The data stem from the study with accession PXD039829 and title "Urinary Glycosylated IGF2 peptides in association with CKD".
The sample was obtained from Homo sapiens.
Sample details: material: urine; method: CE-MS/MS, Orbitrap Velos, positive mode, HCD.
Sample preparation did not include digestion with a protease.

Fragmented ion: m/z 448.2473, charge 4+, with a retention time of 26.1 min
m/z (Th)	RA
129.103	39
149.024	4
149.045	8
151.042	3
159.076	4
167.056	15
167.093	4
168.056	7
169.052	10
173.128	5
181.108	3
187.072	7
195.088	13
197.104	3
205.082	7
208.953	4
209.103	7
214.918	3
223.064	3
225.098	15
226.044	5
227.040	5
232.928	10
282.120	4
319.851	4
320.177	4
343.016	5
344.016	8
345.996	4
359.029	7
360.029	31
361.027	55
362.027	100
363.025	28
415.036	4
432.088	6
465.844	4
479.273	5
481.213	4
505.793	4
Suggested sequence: LSHGSAQVKGHGKKVADA
Confidence in the match: 0.60
Lower-ranked matches: something unlisted, probability 0.40
Matched peaks: y2 +DA (205.082), y10++ (505.793), y2-H2O (187.072), b3-H2O (320.177), a2 (173.128)